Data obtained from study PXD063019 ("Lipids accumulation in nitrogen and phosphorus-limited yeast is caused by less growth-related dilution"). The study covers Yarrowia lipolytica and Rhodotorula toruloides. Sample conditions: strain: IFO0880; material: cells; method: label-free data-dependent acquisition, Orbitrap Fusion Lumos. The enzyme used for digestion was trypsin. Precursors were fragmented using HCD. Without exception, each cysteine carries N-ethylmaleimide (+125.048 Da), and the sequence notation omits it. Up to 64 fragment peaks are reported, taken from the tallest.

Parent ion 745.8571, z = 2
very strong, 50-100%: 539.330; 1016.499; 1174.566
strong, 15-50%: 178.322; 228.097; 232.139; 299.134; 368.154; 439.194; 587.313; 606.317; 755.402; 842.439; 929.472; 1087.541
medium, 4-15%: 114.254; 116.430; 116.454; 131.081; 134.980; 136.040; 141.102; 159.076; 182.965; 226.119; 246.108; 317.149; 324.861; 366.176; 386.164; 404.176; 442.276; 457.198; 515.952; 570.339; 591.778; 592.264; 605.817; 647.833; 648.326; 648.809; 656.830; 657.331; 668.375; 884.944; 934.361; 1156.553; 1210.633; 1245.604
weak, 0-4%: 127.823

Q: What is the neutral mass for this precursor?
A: The value is 1489.700 Da, the product of (m/z − 1.00728) and 2.

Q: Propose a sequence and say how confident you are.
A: SASASASSSSEPPIGR (firm)

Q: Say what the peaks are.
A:
232.139,y2
442.276,y4
539.330,y5
668.375,y6
755.402,y7
842.439,y8
929.472,y9
1016.499,y10
1087.541,y11
1174.566,y12
1245.604,y13
159.076,b2
246.108,b3
317.149,b4
404.176,b5
1156.553,y12-H2O
228.097,b3-H2O
299.134,b4-H2O
386.164,b5-H2O
457.198,b6-H2O
131.081,a2

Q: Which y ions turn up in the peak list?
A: y2, y4, y5, y6, y7, y8, y9, y10, y11, y12 and y13.

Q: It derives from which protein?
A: Ribosomal protein S9/S16-domain containing protein (FGENESH: predicted gene_3.396, A0A0K3C8M3, Rhodotorula toruloides), residues 268 to 283.

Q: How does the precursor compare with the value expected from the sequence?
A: The m/z calculates to 745.8577, so the error is -0.8 ppm.